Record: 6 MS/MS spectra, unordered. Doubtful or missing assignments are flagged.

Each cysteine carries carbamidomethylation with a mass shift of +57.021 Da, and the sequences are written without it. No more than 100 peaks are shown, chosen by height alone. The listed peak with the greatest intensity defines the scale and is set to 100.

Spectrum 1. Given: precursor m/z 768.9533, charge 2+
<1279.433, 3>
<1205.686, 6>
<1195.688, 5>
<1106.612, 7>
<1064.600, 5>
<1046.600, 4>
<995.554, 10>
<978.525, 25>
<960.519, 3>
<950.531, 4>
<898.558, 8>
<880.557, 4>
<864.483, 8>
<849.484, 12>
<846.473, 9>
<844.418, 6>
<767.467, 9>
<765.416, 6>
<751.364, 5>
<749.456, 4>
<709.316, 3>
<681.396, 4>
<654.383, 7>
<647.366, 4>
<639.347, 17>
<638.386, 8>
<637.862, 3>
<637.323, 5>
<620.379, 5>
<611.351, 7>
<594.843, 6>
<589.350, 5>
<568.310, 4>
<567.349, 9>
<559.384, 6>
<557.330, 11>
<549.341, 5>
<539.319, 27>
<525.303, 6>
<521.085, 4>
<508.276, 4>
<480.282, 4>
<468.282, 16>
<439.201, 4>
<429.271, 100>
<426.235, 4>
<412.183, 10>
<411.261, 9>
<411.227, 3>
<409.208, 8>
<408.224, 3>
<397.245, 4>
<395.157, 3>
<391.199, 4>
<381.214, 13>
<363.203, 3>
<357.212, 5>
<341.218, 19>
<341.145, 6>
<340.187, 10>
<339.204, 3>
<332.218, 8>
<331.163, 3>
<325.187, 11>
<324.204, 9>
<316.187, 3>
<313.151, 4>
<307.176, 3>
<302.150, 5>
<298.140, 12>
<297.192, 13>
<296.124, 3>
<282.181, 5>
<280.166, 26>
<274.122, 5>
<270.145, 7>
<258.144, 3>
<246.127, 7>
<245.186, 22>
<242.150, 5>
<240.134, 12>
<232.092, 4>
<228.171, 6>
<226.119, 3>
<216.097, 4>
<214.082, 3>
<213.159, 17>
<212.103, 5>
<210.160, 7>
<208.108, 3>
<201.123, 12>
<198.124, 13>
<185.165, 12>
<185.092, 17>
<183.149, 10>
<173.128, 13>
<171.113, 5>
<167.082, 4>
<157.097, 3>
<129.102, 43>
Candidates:
#1 KVNPEAPLEKVSLL, probability 99%
Formula: C70H121N17O21
Theoretical neutral mass: 1535.8923 Da
Matched intensity: 20%
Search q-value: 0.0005
Explained peaks: {"978.525": "b9", "245.186": "y2", "639.347": "b6", "849.484": "b8", "325.187": "b3-NH3", "324.204": "b3-H2O", "898.558": "y8", "332.218": "y3", "210.160": "b2-H2O", "611.351": "a6", "1106.612": "b10", "228.171": "b2", "1205.686": "b11", "559.384": "y5", "1195.688": "y11", "589.350": "y11-H2O^2", "950.531": "a9", "880.557": "y8-H2O", "568.310": "b5", "637.862": "b12-H2O^2", "960.519": "b9-H2O"}

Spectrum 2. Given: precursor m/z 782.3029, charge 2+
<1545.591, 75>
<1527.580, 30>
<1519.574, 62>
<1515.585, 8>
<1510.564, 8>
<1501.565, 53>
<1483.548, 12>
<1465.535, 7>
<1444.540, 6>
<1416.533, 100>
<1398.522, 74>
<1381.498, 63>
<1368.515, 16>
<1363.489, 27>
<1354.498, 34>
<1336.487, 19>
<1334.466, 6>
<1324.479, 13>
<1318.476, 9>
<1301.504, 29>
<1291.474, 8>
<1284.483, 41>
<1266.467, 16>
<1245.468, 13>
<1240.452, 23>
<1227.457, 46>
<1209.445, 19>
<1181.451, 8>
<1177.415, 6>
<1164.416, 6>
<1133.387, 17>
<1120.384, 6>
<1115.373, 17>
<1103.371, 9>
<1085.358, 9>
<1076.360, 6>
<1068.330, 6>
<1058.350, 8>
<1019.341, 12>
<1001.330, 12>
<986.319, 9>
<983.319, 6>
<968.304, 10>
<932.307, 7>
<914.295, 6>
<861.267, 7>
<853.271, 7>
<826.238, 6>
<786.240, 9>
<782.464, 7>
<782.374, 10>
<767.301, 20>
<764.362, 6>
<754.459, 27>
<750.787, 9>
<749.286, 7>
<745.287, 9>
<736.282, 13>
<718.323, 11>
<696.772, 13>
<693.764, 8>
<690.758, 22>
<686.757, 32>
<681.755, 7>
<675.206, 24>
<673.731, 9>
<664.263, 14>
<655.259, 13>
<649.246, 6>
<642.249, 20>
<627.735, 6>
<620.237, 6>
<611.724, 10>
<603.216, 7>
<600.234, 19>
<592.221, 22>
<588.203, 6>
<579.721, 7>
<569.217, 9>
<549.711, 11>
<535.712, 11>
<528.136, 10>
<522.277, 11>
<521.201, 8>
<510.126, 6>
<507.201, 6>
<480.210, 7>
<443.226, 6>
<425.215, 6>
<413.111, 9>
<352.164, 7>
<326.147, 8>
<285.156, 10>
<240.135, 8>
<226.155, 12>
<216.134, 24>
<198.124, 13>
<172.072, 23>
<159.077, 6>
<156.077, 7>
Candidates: none found

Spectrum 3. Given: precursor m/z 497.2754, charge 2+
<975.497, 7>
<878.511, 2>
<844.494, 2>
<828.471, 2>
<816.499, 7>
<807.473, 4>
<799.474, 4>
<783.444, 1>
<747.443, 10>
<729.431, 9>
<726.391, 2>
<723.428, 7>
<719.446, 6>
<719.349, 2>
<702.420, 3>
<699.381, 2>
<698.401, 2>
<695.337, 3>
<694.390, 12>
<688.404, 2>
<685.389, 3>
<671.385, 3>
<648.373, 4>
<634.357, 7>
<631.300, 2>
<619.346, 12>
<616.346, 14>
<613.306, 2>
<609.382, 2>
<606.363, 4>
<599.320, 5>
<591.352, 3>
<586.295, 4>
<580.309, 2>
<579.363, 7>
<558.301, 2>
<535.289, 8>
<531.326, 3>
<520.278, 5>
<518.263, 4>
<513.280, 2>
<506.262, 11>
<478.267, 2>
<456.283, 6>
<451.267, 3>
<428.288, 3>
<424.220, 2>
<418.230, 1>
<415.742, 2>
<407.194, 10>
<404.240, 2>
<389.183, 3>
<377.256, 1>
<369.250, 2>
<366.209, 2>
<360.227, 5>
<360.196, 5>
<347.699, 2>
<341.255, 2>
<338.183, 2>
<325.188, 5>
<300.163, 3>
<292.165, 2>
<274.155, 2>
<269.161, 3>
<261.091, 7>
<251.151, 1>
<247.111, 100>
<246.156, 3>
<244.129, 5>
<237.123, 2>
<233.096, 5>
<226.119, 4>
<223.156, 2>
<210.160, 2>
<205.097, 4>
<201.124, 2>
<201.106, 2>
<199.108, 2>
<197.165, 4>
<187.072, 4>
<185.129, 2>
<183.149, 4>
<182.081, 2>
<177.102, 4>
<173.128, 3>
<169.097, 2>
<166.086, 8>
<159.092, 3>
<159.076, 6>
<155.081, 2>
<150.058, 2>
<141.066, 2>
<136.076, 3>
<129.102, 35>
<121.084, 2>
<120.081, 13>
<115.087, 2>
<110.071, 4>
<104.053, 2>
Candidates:
#1 KYDKVLPM, probability 99%
Formula: C46H76N10O12S
Theoretical neutral mass: 992.5365 Da
Matched intensity: 43%
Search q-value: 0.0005
Explained peaks: {"247.111": "y2", "616.346": "b5-H2O", "506.262": "internal YDKV", "747.443": "b6", "407.194": "b3", "729.431": "b6-H2O", "535.289": "b4", "816.499": "a7", "634.357": "b5", "456.283": "internal DKVL", "719.446": "a6", "360.196": "y3", "606.363": "a5", "518.263": "b4-NH3", "136.076": "imm Y", "389.183": "b3-H2O", "104.053": "imm M", "274.155": "b2-H2O", "292.165": "b2", "150.058": "y1", "424.220": "y7-H2O^2", "341.255": "internal KVL", "844.494": "b7"}

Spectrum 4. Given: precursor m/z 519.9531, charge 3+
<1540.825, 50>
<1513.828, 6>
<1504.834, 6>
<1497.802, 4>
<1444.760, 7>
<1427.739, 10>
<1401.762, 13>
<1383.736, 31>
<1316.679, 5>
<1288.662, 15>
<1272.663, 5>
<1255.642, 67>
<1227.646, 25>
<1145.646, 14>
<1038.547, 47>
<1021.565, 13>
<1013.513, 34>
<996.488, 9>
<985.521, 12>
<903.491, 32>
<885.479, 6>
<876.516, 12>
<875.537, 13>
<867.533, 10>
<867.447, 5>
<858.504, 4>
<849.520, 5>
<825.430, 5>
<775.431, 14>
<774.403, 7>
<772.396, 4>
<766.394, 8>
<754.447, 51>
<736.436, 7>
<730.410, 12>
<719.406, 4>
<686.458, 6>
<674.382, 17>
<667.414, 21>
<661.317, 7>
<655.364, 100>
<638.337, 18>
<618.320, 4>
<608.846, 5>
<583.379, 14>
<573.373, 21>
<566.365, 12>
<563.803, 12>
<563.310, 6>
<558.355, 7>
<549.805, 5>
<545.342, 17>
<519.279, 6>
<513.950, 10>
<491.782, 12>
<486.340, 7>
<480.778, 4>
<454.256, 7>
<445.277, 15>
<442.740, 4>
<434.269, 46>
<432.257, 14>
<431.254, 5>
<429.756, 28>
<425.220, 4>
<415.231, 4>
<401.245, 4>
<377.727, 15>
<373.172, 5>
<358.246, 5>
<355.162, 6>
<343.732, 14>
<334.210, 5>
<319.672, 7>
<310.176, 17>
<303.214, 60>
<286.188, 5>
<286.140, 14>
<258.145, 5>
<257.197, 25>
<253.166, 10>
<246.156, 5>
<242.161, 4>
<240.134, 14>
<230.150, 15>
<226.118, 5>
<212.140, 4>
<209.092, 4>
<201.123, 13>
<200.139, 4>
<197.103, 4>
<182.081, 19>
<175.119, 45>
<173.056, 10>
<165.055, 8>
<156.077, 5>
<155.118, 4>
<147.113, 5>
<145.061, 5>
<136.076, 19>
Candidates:
#1 LRGRGDQTEIEKR, probability 99%
Formula: C63H112N24O22
Theoretical neutral mass: 1556.8383 Da
Matched intensity: 47%
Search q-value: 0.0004
Explained peaks: {"655.364": "b6", "1255.642": "b11", "303.214": "y2", "175.119": "y1", "1013.513": "b9", "903.491": "y7", "1383.736": "b12", "1227.646": "a11", "638.337": "b6-NH3", "545.342": "y4", "674.382": "y5", "1288.662": "y11", "230.150": "internal EK-CO", "775.431": "y6", "432.257": "y3", "240.134": "internal EK-H2O", "985.521": "a9", "563.803": "b10^2", "253.166": "b2-NH3", "1427.739": "y12-NH3", "173.056": "internal GD", "513.950": "p-H2O^3", "996.488": "b9-NH3", "766.394": "b7-NH3", "319.672": "b6-NH3^2", "1444.760": "y12", "885.479": "y7-H2O", "258.145": "internal EK", "867.447": "b8-NH3", "145.061": "internal GD-CO", "286.188": "y2-NH3", "242.161": "b4^2", "442.740": "b8^2", "415.231": "y3-NH3"}

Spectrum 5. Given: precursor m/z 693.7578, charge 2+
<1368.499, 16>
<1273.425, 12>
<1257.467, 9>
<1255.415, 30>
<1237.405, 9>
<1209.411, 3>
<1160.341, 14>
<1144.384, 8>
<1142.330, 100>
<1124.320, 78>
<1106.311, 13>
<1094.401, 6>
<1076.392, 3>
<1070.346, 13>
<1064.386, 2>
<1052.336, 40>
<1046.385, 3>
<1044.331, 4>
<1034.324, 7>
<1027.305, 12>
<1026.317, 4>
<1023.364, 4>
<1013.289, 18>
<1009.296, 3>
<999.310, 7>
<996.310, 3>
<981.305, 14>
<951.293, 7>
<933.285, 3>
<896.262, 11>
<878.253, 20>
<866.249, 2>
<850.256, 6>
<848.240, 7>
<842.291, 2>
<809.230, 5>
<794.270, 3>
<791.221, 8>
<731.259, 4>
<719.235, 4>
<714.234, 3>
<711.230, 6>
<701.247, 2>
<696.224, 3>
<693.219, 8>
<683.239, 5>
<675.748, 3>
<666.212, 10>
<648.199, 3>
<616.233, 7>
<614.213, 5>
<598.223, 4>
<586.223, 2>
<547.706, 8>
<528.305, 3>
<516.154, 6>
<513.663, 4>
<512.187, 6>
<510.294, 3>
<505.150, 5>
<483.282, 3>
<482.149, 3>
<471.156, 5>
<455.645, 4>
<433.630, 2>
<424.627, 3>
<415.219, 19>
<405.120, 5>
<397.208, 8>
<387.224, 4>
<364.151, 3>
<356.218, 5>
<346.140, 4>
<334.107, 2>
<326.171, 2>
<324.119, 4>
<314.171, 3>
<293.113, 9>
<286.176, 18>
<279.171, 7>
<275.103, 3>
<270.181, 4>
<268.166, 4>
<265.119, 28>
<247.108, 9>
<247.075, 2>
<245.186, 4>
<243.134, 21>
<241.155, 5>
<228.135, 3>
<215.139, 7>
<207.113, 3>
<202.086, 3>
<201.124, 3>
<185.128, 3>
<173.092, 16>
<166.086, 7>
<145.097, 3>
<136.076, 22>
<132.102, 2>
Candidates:
#1 EYAYEDSMDLL with a calcium ion in place of two protons (+37.947 Da); the site is not settled, probability 90%
Explained peaks: {"1142.330": "b9", "1124.320": "b9-H2O", "1255.415": "b10", "265.119": "a2", "136.076": "imm Y", "878.253": "b7-H2O", "1027.305": "b8", "896.262": "b7", "1237.405": "b10-H2O", "1257.467": "y10", "293.113": "b2", "791.221": "b6-H2O", "999.310": "a8", "1094.401": "y9", "809.230": "b6", "731.259": "y6", "245.186": "y2", "1023.364": "y8", "346.140": "b3-H2O", "275.103": "b2-H2O", "364.151": "b3", "1076.392": "y9-H2O", "1009.296": "b8-H2O", "334.107": "internal SMD", "247.075": "internal MD", "842.291": "y7-H2O", "132.102": "y1"}

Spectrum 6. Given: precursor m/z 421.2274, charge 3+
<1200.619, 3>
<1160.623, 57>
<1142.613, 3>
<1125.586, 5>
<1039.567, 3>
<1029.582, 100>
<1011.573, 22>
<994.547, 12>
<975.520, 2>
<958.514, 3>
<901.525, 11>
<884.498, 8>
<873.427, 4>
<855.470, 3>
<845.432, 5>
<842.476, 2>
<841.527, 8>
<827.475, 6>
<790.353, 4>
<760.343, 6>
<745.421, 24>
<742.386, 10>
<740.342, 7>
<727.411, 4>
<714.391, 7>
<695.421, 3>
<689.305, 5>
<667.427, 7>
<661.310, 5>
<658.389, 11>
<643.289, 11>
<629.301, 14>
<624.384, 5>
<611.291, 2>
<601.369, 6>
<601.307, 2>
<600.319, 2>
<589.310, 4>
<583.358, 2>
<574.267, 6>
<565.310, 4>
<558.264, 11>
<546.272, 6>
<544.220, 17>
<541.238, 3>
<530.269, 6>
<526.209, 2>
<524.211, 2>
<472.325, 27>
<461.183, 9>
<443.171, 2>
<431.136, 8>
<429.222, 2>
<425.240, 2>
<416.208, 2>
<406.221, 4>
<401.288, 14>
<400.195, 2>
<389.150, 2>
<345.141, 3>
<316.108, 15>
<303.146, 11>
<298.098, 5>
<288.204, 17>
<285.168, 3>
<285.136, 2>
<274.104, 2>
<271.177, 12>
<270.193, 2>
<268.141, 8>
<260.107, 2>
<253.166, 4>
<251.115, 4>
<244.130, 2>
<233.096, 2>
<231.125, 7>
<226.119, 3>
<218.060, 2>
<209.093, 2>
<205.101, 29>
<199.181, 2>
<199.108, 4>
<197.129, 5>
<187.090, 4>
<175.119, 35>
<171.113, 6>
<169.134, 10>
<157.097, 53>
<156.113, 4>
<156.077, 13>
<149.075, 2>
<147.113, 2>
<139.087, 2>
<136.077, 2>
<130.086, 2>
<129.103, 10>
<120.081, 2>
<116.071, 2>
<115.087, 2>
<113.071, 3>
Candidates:
#1 TMQRSGEAIIR, probability 99%
Formula: C51H92N18O17S
Theoretical neutral mass: 1260.6609 Da
Matched intensity: 49%
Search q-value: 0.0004
Explained peaks: {"1029.582": "y9", "1160.623": "y10", "175.119": "y1", "205.101": "a2", "472.325": "y4", "745.421": "y7", "1011.573": "y9-H2O", "288.204": "y2", "401.288": "y3", "271.177": "y2-NH3", "658.389": "y6", "901.525": "y8", "884.498": "y8-NH3", "601.369": "y5", "661.310": "b6", "727.411": "y7-H2O", "790.353": "b7", "285.168": "internal QR", "1142.613": "y10-H2O", "345.141": "internal SGEA", "416.208": "internal MQR", "233.096": "b2", "583.358": "y5-H2O", "260.107": "internal MQ", "429.222": "internal QRSG", "274.104": "internal SGE", "270.193": "y2-H2O"}

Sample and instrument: Species: Caenorhabditis elegans. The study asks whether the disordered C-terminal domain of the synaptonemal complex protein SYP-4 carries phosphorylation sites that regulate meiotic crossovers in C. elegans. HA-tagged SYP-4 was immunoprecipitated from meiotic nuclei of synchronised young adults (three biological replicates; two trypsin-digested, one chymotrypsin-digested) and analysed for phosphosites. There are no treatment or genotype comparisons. The peptides come from proteins digested with chymotrypsin.